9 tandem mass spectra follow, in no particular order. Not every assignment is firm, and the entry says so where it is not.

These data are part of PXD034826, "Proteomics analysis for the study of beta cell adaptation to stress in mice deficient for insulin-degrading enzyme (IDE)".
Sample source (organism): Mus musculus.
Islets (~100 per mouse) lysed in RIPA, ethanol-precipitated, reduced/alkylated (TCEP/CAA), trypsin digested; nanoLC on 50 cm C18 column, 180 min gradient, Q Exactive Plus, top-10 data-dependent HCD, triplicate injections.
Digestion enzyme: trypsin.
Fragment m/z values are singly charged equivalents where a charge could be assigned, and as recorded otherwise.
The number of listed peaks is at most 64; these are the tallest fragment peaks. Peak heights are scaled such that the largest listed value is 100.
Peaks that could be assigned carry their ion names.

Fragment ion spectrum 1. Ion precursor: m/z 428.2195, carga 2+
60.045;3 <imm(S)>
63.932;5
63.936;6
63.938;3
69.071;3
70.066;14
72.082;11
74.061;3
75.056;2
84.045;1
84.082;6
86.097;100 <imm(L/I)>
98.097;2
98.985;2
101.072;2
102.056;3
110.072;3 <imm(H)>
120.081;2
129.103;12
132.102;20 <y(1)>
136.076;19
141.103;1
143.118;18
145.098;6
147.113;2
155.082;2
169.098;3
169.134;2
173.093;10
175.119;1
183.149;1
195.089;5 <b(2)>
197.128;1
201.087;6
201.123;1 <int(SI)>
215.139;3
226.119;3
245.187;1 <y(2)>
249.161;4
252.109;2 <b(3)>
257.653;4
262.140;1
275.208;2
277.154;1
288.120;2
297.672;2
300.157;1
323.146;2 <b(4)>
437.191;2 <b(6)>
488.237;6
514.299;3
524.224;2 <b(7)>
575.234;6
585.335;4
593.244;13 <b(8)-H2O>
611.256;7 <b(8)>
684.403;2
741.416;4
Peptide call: GHGAGGSSIL (near certain, 99%)

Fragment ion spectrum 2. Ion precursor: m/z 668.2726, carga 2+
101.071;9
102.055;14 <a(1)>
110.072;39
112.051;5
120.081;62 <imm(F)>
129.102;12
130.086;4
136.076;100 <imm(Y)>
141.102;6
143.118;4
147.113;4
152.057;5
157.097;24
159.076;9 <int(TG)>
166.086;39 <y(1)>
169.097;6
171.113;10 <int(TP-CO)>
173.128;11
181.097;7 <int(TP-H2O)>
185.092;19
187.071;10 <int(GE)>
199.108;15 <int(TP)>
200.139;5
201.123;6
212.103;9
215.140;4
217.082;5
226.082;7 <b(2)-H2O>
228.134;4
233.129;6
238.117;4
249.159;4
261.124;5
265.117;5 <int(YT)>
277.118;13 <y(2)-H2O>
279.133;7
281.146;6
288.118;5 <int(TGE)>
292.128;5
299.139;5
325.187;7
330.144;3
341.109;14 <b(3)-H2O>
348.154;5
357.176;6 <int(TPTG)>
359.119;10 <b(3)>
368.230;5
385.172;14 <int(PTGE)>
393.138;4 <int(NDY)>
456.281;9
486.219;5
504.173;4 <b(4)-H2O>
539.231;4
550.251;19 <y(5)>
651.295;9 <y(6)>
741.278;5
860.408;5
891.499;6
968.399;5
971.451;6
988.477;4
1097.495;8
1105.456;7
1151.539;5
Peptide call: ENDYYTPTGEF (very likely, 85%) or another sequence or form (long shot, 15%)

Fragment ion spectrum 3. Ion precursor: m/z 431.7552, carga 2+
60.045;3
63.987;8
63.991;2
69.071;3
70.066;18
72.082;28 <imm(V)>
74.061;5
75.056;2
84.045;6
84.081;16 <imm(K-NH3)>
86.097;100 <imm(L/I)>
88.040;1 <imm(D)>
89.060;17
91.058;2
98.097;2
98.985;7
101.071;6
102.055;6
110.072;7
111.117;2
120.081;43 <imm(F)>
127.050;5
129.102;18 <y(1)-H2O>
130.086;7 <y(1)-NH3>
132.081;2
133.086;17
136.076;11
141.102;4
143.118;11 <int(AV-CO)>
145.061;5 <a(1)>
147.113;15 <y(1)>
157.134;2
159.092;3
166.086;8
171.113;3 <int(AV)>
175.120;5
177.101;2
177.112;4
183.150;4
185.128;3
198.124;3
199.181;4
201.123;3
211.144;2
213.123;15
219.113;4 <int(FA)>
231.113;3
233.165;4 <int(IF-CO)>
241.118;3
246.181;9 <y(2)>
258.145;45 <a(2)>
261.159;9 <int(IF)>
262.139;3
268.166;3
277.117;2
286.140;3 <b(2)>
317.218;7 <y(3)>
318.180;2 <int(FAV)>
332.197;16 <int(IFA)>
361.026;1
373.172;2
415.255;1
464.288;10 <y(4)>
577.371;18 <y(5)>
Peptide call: [+57.0215]-DIIFAVK (likely, 65%) or D[+57.0215]IIFAVK (long shot, 5%) or another sequence or form (long shot, 30%)

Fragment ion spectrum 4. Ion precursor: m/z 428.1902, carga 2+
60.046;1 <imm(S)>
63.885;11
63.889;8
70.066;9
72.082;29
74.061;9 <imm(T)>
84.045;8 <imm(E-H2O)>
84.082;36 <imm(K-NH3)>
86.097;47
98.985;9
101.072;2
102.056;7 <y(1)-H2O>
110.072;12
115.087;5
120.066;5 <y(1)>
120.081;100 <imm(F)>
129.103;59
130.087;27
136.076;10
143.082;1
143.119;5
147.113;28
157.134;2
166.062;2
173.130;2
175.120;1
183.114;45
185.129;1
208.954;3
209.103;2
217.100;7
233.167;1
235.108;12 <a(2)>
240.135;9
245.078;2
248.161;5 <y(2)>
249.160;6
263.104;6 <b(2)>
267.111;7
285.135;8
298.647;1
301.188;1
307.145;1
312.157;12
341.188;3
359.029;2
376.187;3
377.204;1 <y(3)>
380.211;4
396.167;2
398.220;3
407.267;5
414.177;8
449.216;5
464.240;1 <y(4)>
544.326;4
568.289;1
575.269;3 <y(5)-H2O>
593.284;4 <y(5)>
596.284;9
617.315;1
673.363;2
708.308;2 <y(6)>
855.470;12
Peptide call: FDESEKT (very likely, 90%)

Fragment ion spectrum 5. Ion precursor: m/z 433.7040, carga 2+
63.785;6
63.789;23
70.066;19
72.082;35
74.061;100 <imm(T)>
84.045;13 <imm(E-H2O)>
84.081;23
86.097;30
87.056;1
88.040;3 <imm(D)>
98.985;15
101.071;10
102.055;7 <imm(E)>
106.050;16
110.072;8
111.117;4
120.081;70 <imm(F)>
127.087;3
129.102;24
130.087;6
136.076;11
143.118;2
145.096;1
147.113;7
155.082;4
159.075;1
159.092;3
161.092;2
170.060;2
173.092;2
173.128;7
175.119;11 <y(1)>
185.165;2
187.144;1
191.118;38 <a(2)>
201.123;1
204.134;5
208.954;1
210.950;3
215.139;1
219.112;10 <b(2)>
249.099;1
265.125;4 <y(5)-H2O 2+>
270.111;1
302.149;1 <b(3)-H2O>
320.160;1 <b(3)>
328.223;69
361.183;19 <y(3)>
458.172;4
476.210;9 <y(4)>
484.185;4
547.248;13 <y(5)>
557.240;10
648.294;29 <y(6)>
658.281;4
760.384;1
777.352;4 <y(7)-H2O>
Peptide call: AFTADGER (near certain, 98%)

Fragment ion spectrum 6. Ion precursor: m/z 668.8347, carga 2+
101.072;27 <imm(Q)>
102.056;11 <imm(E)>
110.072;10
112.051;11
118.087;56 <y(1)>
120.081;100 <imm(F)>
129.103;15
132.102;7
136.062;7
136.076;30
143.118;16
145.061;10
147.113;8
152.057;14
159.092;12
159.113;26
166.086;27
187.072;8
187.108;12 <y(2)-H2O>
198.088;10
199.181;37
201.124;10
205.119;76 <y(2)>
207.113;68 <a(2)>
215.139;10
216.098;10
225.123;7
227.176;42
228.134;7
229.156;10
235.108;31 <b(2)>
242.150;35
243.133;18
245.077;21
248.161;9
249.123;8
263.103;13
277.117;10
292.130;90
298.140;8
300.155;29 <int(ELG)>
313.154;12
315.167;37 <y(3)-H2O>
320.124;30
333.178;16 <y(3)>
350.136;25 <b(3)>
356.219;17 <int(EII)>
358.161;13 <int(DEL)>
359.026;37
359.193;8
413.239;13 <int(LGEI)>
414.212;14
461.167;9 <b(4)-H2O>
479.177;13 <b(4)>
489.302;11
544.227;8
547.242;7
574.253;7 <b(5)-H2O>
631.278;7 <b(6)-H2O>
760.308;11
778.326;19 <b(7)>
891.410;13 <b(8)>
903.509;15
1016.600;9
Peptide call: SFDELGEIIQSV (near certain, 99%)

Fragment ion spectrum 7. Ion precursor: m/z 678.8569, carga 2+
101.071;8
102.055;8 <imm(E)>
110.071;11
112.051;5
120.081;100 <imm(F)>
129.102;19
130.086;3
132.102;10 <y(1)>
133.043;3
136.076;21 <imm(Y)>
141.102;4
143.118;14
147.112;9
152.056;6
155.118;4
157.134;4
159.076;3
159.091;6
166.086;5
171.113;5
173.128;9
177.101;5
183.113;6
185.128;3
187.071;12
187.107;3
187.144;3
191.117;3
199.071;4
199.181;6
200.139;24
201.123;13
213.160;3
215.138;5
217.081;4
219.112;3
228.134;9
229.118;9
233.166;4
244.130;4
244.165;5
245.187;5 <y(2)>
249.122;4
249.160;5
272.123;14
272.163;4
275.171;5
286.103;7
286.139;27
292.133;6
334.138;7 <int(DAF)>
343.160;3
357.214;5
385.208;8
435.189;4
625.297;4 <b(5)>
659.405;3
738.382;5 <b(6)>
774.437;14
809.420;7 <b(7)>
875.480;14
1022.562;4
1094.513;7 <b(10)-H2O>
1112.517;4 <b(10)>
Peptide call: KYDAFLASESLI (likely, 75%) or another sequence or form (long shot, 25%)

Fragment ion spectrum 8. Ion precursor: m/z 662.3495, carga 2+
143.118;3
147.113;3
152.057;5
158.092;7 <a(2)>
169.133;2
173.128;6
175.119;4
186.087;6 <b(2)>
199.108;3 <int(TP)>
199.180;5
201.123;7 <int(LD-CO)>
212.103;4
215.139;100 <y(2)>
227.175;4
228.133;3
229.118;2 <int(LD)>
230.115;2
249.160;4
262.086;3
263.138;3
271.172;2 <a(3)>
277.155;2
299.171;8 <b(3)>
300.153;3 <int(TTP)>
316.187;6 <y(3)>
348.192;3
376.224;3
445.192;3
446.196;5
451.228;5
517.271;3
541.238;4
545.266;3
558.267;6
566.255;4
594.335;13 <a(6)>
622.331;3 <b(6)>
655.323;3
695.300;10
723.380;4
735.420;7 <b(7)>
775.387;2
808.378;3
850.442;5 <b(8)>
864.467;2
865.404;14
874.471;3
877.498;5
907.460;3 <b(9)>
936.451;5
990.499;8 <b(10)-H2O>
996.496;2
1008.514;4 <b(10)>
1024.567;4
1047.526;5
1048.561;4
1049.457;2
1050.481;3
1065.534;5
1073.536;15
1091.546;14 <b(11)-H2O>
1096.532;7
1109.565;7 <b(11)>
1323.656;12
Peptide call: NALVSHLDGTTPV (near certain, 99%)

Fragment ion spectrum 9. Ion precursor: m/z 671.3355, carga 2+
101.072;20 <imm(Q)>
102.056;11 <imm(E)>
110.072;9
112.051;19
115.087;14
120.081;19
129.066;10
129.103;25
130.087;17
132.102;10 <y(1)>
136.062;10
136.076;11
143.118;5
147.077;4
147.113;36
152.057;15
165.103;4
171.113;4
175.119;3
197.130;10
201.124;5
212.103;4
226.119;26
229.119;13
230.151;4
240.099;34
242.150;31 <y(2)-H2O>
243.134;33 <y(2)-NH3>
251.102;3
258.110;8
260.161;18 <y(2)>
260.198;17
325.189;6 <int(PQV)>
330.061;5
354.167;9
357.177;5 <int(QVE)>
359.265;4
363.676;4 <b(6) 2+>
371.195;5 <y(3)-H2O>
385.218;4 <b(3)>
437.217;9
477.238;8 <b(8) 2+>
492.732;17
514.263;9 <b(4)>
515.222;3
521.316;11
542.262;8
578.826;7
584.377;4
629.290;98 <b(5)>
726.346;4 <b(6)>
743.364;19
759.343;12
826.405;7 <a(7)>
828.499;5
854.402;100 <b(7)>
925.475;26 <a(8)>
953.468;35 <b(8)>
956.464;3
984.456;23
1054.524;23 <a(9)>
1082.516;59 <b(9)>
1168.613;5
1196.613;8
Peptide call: REVEDPQVEQL (near certain, 99%)